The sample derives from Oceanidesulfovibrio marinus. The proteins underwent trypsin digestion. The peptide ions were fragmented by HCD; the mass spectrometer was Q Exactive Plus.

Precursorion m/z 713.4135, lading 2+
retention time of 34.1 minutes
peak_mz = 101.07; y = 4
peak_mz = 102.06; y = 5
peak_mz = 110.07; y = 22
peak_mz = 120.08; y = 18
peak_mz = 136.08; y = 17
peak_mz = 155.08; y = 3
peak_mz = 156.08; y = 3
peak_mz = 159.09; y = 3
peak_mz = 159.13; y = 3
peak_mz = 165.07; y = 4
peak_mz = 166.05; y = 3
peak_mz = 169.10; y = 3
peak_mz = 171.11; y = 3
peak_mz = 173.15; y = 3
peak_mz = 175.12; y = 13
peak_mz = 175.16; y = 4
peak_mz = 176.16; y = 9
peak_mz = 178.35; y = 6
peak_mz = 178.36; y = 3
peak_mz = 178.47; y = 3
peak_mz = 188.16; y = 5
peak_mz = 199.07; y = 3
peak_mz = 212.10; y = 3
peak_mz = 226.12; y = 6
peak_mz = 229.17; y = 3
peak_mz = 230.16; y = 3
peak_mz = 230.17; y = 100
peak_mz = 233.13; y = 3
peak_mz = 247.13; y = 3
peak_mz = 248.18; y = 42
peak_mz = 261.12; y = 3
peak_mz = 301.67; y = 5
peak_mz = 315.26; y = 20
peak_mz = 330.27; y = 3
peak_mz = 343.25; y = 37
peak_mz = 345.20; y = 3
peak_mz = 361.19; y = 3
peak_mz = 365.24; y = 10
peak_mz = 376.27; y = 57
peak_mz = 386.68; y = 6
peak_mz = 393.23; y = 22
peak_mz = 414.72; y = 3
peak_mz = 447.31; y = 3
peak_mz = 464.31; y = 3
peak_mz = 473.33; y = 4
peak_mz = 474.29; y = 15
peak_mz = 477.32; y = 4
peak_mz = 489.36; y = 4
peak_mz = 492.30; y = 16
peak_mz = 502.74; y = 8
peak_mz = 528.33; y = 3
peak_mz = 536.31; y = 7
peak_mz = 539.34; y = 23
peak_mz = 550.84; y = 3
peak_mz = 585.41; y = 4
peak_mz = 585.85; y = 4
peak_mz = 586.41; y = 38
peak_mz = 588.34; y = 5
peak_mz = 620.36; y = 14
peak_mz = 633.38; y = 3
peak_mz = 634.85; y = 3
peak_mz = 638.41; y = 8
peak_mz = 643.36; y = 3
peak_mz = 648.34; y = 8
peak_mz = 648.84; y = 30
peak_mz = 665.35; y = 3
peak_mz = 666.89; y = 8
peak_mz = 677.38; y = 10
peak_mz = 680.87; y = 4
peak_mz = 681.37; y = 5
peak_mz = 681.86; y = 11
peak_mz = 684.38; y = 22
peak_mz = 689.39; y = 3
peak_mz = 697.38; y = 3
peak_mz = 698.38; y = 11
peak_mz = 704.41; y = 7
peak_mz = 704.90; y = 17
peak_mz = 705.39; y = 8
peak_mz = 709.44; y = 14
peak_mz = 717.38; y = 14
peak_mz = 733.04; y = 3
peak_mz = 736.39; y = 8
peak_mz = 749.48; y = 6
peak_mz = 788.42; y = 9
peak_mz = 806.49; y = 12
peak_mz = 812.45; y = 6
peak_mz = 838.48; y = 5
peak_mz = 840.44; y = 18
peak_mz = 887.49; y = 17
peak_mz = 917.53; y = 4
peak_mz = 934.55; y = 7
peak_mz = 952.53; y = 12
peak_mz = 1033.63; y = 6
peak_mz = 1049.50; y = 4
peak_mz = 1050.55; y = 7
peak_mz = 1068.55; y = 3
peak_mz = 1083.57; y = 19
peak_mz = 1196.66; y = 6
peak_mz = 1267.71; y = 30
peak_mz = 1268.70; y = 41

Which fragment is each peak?
376.27 is y1 | 539.34 is y2 | 638.41 is y3 | 709.44 is y4 | 838.48 is y5 | 952.53 is y6 | 1083.57 is y7 | 343.25 is b1 | 474.29 is b2 | 588.34 is b3 | 717.38 is b4 | 788.42 is b5 | 887.49 is b6 | 1050.55 is b7 | 315.26 is a1 | 689.39 is a4 | 704.41 is precursor-H2O^2 | 704.90 is precursor-NH3^2 | 102.06 is E immonium | 136.08 is Y immonium | 230.17 is whole tag

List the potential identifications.
(+229.16)-IMNEAVYK(+229.16), 0.99

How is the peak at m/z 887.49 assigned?
m/z: 887.49 | Ion: b6 | Description: the first 6 residues (IMNEAV), charge 1+

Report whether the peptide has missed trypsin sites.
Zero missed sites.

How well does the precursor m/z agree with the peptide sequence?
Computed m/z 713.4124, giving +1.5 ppm error.

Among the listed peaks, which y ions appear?
y1, y2, y3, y4, y5, y6 and y7.